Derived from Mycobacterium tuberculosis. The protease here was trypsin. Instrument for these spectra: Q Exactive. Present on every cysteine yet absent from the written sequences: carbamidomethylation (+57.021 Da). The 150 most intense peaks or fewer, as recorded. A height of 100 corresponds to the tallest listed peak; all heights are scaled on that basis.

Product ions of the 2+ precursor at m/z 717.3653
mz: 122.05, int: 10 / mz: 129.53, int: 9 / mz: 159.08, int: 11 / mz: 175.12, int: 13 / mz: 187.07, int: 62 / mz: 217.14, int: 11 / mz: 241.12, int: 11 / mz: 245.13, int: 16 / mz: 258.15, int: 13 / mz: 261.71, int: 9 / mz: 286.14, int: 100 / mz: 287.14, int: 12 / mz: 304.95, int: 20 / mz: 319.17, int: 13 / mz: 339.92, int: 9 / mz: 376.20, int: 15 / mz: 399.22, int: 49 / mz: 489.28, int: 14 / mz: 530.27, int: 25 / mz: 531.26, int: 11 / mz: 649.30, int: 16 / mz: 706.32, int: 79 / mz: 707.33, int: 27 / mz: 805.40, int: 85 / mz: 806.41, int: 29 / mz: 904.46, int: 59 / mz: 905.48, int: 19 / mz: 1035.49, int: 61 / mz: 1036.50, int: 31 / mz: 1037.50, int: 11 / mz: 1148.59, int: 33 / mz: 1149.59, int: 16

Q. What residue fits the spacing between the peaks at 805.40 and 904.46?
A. The two peaks differ by 99.06; this matches valine (V), residue mass 99.07.

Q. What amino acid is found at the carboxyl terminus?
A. The residue is arginine (R).

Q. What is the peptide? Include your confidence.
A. DAVLMVVGCLGSGR - almost certain

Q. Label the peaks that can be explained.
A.
159.08,a2
175.12,y1
187.07,b2
217.14,internal LM-CO
245.13,internal LM
258.15,a3
286.14,b3
287.14,b3 13C
319.17,y3
376.20,y4
399.22,b4
489.28,y5
530.27,b5
649.30,y6
706.32,y7
707.33,y7 13C
805.40,y8
806.41,y8 13C
904.46,y9
1035.49,y10
1036.50,y10 13C
1037.50,y10 13C2
1148.59,y11
1149.59,y11 13C